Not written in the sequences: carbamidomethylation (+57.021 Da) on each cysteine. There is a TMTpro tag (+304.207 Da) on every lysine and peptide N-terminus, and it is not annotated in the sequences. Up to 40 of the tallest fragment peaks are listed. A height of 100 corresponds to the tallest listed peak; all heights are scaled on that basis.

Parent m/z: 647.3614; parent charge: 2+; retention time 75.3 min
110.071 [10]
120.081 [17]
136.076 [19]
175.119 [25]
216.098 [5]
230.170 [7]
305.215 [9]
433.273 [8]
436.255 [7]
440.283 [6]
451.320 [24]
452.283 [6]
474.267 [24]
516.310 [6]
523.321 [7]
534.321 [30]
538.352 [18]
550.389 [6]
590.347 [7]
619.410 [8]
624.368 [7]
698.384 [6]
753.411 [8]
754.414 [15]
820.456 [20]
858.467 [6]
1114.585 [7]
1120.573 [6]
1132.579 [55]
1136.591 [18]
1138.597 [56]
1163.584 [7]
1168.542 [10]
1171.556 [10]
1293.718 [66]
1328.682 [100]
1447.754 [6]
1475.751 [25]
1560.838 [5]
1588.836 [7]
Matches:
* MVLGDIADR [90%]
Elemental formula: C49[13C]7H97N13[15N]2O17S | Monoisotopic mass: 1292.7083 Da | Bonds covered: 3 of 8 | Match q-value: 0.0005 | Protein's organism: Rattus norvegicus | Neutral mass: 1292.708 Da
Matched peaks: 1293.718 prec, 175.119 y1, 474.267 y4, 820.456 b5, 305.215 tag ion, 436.255 b1, 858.467 y8

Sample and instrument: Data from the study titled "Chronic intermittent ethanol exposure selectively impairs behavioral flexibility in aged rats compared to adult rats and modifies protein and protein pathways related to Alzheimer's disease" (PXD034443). The sample was taken from Rattus norvegicus. Protease used: trypsin. Data acquired on Q Exactive HF.